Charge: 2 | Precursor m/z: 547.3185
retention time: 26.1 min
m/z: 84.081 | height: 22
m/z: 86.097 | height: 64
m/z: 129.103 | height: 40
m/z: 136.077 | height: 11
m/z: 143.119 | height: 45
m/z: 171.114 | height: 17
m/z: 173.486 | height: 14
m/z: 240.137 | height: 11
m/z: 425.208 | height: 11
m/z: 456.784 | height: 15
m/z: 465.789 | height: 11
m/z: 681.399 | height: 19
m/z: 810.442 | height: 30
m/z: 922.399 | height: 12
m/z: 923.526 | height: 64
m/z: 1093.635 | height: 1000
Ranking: {"GLLEKKKDY": 0.99}
Chemical formula: C50H84N12O15
Precursor mass error: +4.1 ppm
Matched intensity: 94%
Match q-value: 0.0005
From protein: Probable U3 small nucleolar RNA-associated protein 11 (UTP11, Q9Y3A2)
Residues: 29-37
Taxon: Homo sapiens
Fragment matches: 1093.64 parent | 86.10 immonium L/I | 923.53 y7 | 143.12 a2 | 810.44 y6 | 84.08 immonium K-17 | 681.40 y5 | 171.11 b2 | 456.78 b8(2+) | 136.08 immonium Y | 425.21 y3

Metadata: The specimen is from Homo sapiens. Conditions of this sample: run type: fraction series; strain: SK-N-MC expressing HLA-A*02:01; material: cells; health: Ewing sarcoma; treatment: untreated; extract: HLA class I peptides (bb7.2 immunoprecipitation); fraction: 3. No protease digestion was performed before the peptides were measured. The instrument was Orbitrap Fusion.